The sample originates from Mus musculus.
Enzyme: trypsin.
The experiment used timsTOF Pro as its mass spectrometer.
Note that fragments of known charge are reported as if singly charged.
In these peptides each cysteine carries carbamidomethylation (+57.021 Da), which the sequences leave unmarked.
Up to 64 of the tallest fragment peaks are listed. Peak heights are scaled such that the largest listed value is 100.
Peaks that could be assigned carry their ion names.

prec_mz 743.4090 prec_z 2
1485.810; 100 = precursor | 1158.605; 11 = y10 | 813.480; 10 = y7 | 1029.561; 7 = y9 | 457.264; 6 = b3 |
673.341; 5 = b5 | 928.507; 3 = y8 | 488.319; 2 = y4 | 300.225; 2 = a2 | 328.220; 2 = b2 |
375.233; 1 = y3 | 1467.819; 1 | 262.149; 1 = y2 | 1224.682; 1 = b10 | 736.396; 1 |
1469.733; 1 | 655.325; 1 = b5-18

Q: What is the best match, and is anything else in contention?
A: K(hib)LETDPDIIISR
P(correct): 90%